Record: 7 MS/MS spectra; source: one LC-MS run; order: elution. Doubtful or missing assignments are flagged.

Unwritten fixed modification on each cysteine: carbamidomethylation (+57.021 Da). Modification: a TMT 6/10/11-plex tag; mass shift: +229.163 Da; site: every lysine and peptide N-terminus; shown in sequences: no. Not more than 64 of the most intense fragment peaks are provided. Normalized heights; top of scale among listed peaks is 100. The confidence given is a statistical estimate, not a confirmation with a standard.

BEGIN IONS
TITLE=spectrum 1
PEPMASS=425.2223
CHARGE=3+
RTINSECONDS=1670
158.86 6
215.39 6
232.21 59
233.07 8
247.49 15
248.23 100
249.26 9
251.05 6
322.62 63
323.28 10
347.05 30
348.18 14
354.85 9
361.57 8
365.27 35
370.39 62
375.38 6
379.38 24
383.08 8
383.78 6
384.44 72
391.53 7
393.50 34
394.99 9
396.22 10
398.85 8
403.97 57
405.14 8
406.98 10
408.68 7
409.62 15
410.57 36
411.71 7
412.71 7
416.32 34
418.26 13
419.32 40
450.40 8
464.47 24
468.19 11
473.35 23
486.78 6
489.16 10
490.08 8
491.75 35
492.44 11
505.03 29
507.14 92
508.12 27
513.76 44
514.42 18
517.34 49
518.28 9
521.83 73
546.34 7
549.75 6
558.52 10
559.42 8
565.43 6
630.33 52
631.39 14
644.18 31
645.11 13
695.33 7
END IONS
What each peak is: 232.21 (y2 +GR), 347.05 (y3 +N(+0.98)), 507.14 (y4 +C), 644.18 (y5 +H), 322.62 (y5^2), 379.38 (y6^2 +L), 418.26 (b2 +TS), 517.34 (b3 +V), 630.33 (b4 +L), 384.44 (b5^2 +H), 464.47 (b6^2 +C), 521.83 (b7^2 +N(+0.98)), 419.32 (parent-H2O^3), 508.12 (y4 M+1), 518.28 (b3 M+1), 631.39 (b4 M+1), 645.11 (y5 M+1)
Possible identities:
  TSVLHCN(+0.98)GR, confident, 99%

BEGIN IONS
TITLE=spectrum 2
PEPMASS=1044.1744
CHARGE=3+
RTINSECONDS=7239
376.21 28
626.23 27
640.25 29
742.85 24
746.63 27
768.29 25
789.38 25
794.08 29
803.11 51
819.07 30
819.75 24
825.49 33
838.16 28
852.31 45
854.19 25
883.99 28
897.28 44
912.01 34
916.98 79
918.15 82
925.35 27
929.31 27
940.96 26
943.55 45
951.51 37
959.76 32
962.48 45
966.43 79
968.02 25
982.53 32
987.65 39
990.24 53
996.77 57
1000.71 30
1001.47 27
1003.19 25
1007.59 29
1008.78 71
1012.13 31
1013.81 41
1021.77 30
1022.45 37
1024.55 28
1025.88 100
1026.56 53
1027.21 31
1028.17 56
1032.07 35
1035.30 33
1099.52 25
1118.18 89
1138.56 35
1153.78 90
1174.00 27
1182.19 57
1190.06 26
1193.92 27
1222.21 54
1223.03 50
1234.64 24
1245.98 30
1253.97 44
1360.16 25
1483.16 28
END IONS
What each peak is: 376.21 (y1 +K), 640.25 (y3 +YT), 768.29 (y4 +Q), 825.49 (y5 +G), 1138.56 (y8 +IEA), 929.31 (b6), 1000.71 (b7 +A), 1099.52 (b8 +V), 803.11 (b12^2), 852.31 (b13^2 +V), 916.98 (b14^2 +E), 996.77 (b15^2 +C), 1118.18 (b17^2 +IE), 1153.78 (b18^2 +A), 1182.19 (b19^2 +G), 1245.98 (b20^2 +Q), 982.53 (b7-H2O), 794.08 (b12-H2O^2), 1007.59 (y7-H2O or y15-H2O^2)
Possible identities:
  LAAFCHAVEQ(+0.98)SCVECIEAGQYTK, probable, 85%
  none of these, unlikely, 15%

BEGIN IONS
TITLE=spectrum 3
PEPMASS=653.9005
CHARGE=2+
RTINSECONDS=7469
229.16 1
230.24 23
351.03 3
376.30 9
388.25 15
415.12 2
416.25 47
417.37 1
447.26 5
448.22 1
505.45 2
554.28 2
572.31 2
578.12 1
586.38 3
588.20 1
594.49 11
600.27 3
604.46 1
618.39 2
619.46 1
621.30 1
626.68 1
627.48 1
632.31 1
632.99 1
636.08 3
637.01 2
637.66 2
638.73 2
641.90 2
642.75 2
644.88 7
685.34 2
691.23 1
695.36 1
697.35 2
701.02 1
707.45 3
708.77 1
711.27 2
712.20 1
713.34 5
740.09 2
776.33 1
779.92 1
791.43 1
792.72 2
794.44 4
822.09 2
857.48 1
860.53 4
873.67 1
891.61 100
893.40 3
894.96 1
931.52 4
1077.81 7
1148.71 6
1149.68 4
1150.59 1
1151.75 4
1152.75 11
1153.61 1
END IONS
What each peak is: 376.30 (y1 +K), 447.26 (y2 +A), 594.49 (y3 +F), 707.45 (y4 +L), 794.44 (y5 +S), 891.61 (y6 +P), 416.25 (b1 +W), 600.27 (b3 +PS), 713.34 (b4 +L), 860.53 (b5 +F), 931.52 (b6 +A), 388.25 (a1), 644.88 (parent-H2O^2), 417.37 (b1 M+1), 448.22 (y2 M+1)
Possible identities:
  WPSLFAK, confident, 99%

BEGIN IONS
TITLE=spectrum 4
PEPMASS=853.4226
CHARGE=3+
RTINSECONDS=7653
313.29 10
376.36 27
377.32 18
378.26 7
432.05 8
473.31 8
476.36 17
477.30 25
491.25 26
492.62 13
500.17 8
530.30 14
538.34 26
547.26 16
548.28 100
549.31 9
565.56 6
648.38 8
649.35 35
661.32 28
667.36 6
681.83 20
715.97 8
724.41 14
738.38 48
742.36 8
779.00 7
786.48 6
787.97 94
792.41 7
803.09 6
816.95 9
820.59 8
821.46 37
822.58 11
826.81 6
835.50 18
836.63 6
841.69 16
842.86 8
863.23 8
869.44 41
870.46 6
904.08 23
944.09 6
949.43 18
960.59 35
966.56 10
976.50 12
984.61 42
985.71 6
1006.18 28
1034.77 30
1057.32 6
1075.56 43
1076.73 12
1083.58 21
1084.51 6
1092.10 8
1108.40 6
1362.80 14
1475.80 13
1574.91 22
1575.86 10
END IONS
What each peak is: 376.36 (y1 +K), 491.25 (y2 +D), 548.28 (y3 +G), 661.32 (y4 +L), 821.46 (y5 +C), 984.61 (y6 +Y), 1083.58 (y7 +V), 742.36 (y11^2), 863.23 (b6), 976.50 (b7 +L), 1075.56 (b8 +V), 538.34 (b8^2), 1362.80 (b11 +GN(+0.98)D), 681.83 (b11^2), 1475.80 (b12 +I), 738.38 (b12^2), 1574.91 (b13 +V), 787.97 (b13^2), 869.44 (b14^2 +Y), 949.43 (b15^2 +C), 1006.18 (b16^2 +L), 1034.77 (b17^2 +G), 473.31 (y2-H2O), 530.30 (y3-H2O), 966.56 (y6-H2O), 779.00 (b13-H2O^2), 835.50 (a6), 549.31 (y3 M+1), 822.58 (y5 M+1), 985.71 (y6 M+1), 1076.73 (b8 M+1), 1084.51 (y7 M+1), 1575.86 (b13 M+1)
Possible identities:
  EADGNM(+15.99)LVGN(+0.98)DIVYCLGDK, probable, 95%

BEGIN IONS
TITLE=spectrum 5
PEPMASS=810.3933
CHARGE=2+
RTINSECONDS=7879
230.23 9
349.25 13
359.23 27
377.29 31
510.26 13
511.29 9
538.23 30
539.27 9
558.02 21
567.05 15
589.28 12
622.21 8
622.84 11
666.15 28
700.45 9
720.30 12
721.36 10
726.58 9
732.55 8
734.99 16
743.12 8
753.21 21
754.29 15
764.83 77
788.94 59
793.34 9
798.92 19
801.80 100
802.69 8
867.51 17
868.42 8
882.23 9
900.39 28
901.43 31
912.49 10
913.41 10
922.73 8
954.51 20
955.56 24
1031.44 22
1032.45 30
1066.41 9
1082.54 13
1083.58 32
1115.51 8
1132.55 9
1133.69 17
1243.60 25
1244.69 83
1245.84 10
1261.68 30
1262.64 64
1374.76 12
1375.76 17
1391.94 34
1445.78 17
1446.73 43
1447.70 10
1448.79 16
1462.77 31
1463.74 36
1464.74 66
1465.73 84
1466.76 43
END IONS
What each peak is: 359.23 (y3 +LAR), 589.28 (y5 +TE), 720.30 (y6 +M), 867.51 (y7 +F), 954.51 (y8 +S), 1083.58 (y9 +Q(+0.98)), 1243.60 (y10 +C), 622.21 (y10^2), 377.29 (b1 +F), 900.39 (b5), 1031.44 (b6 +M), 1132.55 (b7 +T), 1261.68 (b8 +E), 1374.76 (b9 +L), 1445.78 (b10 +A), 1115.51 (b7-NH3), 349.25 (a1), 801.80 (parent-H2O^2), 868.42 (y7 M+1)
Possible identities:
  FCQ(+0.98)SFMTELAR, confident, 99%

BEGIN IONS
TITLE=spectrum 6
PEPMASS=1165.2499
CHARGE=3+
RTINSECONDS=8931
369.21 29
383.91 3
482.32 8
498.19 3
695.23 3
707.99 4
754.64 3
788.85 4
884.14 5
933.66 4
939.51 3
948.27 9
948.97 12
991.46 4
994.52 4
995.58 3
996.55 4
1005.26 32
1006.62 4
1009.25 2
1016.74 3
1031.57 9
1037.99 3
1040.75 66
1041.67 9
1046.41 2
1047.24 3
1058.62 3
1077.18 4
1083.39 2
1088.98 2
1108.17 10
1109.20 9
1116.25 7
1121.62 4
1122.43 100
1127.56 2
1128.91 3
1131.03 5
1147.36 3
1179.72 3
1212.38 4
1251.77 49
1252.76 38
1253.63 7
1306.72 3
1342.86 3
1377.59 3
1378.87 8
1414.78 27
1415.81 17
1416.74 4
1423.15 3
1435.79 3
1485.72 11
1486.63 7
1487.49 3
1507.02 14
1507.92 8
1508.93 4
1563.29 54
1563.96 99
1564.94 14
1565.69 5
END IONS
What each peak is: 369.21 (y3 +PPR), 482.32 (y4 +L), 996.55 (y9), 1251.77 (y12 +PAS), 1414.78 (y13 +Y), 707.99 (y13^2), 1485.72 (y14 +A), 1058.62 (y19^2), 1179.72 (b9), 1378.87 (b11 +QA), 754.64 (b12^2 +E), 884.14 (b14^2 +CV), 948.27 (b15^2 +E), 1005.26 (b16^2 +L), 1040.75 (b17^2 +A), 1122.43 (b18^2 +Y), 1342.86 (b22^2), 1435.79 (b24^2 +AD), 1507.02 (b26^2 +AA), 1563.29 (b27^2 +L), 1031.57 (b17-H2O^2), 1252.76 (y12 M+1), 1415.81 (y13 M+1), 1486.63 (y14 M+1)
Possible identities:
  VN(+0.98)HDAIDLAQAECVELAYPASWADAALPPR, possible, 60%
  VNHDAIDLAQ(+0.98)AECVELAYPASWADAALPPR, unlikely, 25%
  none of these, unlikely, 15%
These differ only in where the modification sits.

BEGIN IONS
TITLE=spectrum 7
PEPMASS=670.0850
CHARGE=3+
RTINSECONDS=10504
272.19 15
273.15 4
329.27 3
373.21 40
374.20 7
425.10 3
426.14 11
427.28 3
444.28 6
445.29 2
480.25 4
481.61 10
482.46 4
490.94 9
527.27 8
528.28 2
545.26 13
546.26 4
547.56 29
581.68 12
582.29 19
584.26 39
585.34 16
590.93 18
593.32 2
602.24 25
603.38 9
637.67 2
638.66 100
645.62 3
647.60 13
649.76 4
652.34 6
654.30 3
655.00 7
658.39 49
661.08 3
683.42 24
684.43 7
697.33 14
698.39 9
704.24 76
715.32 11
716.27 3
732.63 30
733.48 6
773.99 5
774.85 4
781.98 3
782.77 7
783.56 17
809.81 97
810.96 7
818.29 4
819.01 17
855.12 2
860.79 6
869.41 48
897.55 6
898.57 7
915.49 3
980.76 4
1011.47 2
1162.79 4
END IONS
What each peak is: 272.19 (y2 +PR), 373.21 (y3 +T), 444.28 (y4 +A), 545.26 (y5 +T), 602.24 (y6 +G), 715.32 (y7 +I), 915.49 (y9 +SL), 584.26 (b4), 683.42 (b5 +V), 490.94 (b8^2 +PSL), 547.56 (b9^2 +I), 590.93 (b10^2 +S), 647.60 (b11^2 +L), 704.24 (b12^2 +I), 732.63 (b13^2 +G), 819.01 (b15^2 +TA), 869.41 (b16^2 +T), 426.14 (y4-H2O), 527.27 (y5-H2O), 697.33 (y7-H2O), 638.66 (b11-H2O^2), 773.99 (b14-H2O^2), 809.81 (b15-H2O^2), 582.29 (b10-H2O^2 or b10-NH3^2), 374.20 (y3 M+1), 445.29 (y4 M+1), 546.26 (y5 M+1), 585.34 (b4 M+1), 603.38 (y6 M+1), 684.43 (b5 M+1), 716.27 (y7 M+1)
Possible identities:
  ALAVVPSLISLIGTATPR, confident, 99%

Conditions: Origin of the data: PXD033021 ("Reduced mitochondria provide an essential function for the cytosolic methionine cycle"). The biological material was derived from Paratrimastix pyriformis. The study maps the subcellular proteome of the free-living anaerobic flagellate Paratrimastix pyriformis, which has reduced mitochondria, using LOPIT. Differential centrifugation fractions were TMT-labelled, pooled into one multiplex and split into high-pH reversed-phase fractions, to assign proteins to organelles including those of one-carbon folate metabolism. Digestion: trypsin. For these measurements the instrument was Orbitrap Fusion and fragmentation was done by CID. Low-resolution MS/MS; allow 0.5 m/z on fragment masses.